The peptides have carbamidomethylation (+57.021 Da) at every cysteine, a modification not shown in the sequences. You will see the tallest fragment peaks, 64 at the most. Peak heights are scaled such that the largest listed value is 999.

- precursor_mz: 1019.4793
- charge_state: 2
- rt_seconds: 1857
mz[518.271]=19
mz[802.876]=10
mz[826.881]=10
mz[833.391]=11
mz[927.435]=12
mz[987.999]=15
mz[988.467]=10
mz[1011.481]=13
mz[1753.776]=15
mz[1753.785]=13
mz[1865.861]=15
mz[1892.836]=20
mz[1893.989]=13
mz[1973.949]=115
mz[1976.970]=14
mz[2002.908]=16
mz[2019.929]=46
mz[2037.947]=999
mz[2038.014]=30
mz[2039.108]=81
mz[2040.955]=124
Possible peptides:
  GNLTTYGHM[Oxidation]TLNSNANWK - 0.60
  something unlisted - 0.40
Precursor neutral mass: 2036.944 Da
What each peak is: {"y_4": 518.271, "y_14++": 826.881, "y_7": 833.391, "b_9-CH4SO": 927.435, "y_15": 1753.785, "p": 2037.947}

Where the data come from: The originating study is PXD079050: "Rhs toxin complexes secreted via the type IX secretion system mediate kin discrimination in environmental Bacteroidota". Organism(s): Chryseobacterium nematophagum. Conditions of this sample: material: culture supernatant (secreted proteins); genotype: wild type; time: overnight culture; extract: TCA precipitation. Proteolysis was carried out with trypsin. MS/MS acquired on timsTOF HT.